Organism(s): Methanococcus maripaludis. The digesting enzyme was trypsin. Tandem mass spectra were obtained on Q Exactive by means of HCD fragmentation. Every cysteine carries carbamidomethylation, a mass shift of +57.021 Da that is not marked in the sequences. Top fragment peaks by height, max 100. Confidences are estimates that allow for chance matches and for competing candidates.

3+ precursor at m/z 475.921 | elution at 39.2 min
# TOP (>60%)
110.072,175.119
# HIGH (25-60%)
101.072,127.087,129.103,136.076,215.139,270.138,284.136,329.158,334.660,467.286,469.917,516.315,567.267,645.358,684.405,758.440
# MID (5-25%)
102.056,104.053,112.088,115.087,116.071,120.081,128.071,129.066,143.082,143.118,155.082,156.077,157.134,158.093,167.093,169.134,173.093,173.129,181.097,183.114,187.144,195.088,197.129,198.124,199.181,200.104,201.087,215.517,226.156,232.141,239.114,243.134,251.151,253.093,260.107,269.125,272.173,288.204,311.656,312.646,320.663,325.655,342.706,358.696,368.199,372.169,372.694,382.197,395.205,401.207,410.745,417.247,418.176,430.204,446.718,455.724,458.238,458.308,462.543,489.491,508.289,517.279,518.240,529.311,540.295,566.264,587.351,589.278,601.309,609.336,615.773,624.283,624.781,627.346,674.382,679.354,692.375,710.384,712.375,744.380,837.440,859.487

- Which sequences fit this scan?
  RGDTHTIEVLER
Conf.: very high, 99%

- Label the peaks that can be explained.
  y1: 175.119
y3: 417.247
y4: 516.315
y5: 645.358
y6: 758.440
y7: 859.487
b3: 329.158
b4: 430.204
b5: 567.267
b5^2+: 284.136
b6^2+: 334.660
b8^2+: 455.724
y1-17: 158.093
y5-18: 627.346
y9-18^2+: 540.295
b3-18^2+: 156.077
b6-18^2+: 325.655
b7-18^2+: 382.197
b8-18^2+: 446.718
p-18^3+: 469.917
imm(E): 102.056
imm(H): 110.072
imm(R-17): 112.088